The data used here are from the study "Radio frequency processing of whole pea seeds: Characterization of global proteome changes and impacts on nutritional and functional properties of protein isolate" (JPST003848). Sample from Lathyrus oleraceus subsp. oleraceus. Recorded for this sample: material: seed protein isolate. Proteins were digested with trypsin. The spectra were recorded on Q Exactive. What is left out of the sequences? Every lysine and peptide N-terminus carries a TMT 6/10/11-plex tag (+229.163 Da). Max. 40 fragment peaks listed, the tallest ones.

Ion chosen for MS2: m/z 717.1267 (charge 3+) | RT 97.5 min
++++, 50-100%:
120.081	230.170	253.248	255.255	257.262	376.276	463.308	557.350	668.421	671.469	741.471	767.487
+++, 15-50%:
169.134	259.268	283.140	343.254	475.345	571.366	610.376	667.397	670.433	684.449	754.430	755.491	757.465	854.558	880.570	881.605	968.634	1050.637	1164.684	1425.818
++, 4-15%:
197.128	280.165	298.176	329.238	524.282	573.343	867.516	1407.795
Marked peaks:
376.28 → y1 +K
475.35 → y2 +V
671.47 → y4 +PV
881.61 → y6 +PL
968.63 → y7 +S
343.25 → b1 +L
668.42 → b4 +PLD
767.49 → b5 +V
880.57 → b6 +I
1050.64 → b8-H2O
280.17 → int LSP-H2O
298.18 → int LSP
230.17 → tag ion
Proposed sequence: LPLDVISTLSPLPVVK (confidence 0.50); LPLDVISTISPLPVVK (confidence 0.50)
Neutral mass: 2148.358 Da